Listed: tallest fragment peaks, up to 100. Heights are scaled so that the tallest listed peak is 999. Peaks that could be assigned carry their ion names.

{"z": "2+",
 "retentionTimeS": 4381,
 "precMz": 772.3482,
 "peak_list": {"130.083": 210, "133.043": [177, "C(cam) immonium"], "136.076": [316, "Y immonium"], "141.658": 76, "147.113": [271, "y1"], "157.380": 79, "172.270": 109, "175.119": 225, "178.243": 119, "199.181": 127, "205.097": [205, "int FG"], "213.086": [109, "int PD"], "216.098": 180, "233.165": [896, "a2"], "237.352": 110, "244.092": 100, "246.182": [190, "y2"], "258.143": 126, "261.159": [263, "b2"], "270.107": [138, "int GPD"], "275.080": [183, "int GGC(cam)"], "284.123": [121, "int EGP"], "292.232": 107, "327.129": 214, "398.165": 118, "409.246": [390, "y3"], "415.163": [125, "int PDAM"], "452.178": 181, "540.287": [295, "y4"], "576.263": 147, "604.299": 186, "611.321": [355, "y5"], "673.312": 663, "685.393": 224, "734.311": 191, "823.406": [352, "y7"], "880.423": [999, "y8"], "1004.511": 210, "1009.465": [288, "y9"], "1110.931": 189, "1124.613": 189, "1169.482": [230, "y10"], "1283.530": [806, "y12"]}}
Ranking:
1) IFGGC(cam)EGPDAMYVK | 0.99
Modifications: carbamidomethylation on C5; Matched intensity: 62%; Bond coverage: 10 of 13; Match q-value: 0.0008

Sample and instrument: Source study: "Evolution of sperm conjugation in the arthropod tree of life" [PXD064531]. Experimental condition: organism: Cuerna striata; material: spermatostyles (pooled from several males); extract: SDS-PAGE gel slice, in-gel tryptic digest; fraction: gel slice 3. Enzymatic digestion was performed using trypsin. Note that the instrument was Orbitrap Fusion Lumos.